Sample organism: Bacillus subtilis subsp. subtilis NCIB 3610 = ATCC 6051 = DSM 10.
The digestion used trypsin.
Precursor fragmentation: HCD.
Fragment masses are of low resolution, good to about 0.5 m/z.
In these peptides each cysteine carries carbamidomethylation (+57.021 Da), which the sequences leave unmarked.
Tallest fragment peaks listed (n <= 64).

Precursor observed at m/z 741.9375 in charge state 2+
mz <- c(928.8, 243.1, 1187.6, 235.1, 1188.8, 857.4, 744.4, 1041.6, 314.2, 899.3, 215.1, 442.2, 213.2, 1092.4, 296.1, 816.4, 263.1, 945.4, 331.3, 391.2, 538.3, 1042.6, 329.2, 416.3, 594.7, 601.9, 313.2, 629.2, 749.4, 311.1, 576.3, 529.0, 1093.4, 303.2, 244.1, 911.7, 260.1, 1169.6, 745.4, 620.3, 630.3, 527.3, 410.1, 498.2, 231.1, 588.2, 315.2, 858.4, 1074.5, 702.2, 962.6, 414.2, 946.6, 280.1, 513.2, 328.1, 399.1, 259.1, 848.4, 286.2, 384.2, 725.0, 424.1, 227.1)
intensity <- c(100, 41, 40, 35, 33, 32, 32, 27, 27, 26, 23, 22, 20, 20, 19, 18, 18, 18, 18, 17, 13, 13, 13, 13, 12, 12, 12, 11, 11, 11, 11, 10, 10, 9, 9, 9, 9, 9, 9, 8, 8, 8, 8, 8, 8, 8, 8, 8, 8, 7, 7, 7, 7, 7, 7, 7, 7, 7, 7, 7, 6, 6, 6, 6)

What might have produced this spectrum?
1) LEAQIAINTLLQR - 0.99

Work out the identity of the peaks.
mz,ion
303.2,y2
416.3,y3
744.4,y6
857.4,y7
928.8,y8
1041.6,y9
1169.6,y10
243.1,b2
314.2,b3
442.2,b4
399.1,y3-NH3
296.1,b3-H2O
424.1,b4-H2O
538.3,b5-NH3
215.1,a2
414.2,a4
527.3,a5
745.4,y6 13C
858.4,y7 13C
1042.6,y9 13C

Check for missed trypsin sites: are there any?
It has none.

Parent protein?
Biotin biosynthesis cytochrome P450 (bioI, P53554), residues 353 to 365.

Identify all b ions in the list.
b2, b3 and b4.